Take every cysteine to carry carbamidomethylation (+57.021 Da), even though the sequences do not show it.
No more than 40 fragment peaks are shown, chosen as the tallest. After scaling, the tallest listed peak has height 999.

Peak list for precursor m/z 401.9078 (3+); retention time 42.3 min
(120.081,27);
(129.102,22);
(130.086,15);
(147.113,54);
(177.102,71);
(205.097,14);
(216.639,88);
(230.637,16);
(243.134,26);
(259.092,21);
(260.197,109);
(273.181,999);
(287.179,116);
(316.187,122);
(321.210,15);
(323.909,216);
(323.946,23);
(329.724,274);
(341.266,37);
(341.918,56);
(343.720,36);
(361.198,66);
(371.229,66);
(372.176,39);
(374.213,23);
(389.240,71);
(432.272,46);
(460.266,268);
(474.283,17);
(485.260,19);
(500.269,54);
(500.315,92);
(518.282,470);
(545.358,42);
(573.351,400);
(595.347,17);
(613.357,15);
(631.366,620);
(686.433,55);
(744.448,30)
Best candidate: GFRVILEELK (99%)
Modifications: none
Chemical formula: C56H94N14O15
Bond coverage: 8 of 9
Order not fixed by the main ion series: G1-F2
Labelled peaks:
y5	631.366
y4	518.282
b5	573.351
b4	460.266
y5^2	316.187
b5^2	287.179
y2	260.197
y8^2	500.315
a2	177.102
y3	389.240
y3-H2O	371.229
b3	361.198
b6	686.433
y1	147.113
y4-H2O	500.269
a4	432.272
a5	545.358
internal LEE	372.176
b6^2	343.720
y6	744.448
F immonium	120.081
internal LE	243.134
y1-H2O	129.102
internal EE	259.092
internal ILEE	485.260
b4^2	230.637
y5-H2O	613.357
y1-NH3	130.086
b2	205.097

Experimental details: Fragmentation = HCD. The sample consists of synthetic peptides.